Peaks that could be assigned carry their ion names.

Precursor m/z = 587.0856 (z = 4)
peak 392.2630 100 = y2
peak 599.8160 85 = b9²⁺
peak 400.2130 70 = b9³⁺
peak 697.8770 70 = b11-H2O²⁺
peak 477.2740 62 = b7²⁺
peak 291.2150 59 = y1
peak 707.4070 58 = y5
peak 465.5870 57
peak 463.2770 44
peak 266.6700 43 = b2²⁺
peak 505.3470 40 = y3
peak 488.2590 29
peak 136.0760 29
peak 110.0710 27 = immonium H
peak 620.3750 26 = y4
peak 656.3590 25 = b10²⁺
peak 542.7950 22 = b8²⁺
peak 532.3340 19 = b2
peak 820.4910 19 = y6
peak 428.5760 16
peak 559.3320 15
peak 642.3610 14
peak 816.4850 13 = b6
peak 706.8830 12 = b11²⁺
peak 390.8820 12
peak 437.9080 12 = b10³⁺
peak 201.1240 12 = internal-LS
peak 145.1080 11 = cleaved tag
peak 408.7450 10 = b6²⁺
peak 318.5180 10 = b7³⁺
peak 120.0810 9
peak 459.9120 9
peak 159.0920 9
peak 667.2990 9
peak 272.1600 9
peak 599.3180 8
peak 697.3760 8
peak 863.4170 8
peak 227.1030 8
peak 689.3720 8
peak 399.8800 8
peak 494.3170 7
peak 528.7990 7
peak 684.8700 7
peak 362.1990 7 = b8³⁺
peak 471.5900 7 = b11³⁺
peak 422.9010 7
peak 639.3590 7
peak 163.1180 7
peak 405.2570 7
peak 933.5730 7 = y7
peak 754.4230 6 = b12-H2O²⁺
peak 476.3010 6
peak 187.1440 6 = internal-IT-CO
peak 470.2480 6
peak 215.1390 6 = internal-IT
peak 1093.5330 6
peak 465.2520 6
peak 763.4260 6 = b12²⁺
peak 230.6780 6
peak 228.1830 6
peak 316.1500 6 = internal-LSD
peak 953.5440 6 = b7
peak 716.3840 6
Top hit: (itraq4)-K(itraq4)N(deam)GGLGHMNITLLSDITK(itraq4) - near certain, 99%
PTMs: an iTRAQ 4-plex tag on the N-terminus, an iTRAQ 4-plex tag on K1, deamidation on N2 and an iTRAQ 4-plex tag on K18; Molecular formula: C94[13C]9H177N26[15N]3O30S; Mass error: -0.7 ppm; Bond coverage: 13 of 17; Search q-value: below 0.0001; Species: Mus musculus

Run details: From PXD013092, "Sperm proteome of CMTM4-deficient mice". The sample was prepared from Mus musculus. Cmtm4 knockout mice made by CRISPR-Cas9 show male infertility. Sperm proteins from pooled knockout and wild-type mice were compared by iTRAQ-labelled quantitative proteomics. Recorded for this sample: material: sperm; itraq mix: Cmtm4 knockout and wild type. Enzyme: trypsin. The mass spectrometer was Q Exactive.